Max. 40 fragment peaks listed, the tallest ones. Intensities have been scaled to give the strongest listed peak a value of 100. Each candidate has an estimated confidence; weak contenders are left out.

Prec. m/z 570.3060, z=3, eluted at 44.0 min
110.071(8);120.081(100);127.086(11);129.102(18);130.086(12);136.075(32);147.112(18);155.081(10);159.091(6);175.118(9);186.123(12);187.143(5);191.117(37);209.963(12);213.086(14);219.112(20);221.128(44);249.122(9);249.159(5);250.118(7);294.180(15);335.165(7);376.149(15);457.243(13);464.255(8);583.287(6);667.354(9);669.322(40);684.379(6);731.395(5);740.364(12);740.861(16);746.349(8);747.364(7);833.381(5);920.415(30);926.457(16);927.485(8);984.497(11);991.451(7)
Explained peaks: imm(F) 120.081, a2 221.128, y5 669.322, imm(Y) 136.075, y1 147.112, y1-H2O 129.102, y8 926.457, y2 294.180, internal PDY 376.149, internal PD 213.086, y3 457.243, y1-NH3 130.086, b2 249.122, b5-NH3 667.354, imm(H) 110.071, b8^2+ 464.255, y5^2+ 335.165, b5 684.379
Candidate peptides: {"TFIK[Carbamidomethyl]HVSGIPDYFK": "45%", "TFIKH[Carbamidomethyl]VSGIPDYFK": "25%", "something else": "30%"}
Neutral mass: 1707.896 Da

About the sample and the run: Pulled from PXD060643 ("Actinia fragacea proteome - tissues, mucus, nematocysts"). Sample source (organism): Actinia fragacea. Experimental condition: extract: SDT buffer protein extract, trypsin digest. The sample was digested using trypsin. Data were collected with HCD fragmentation on Q Exactive HF.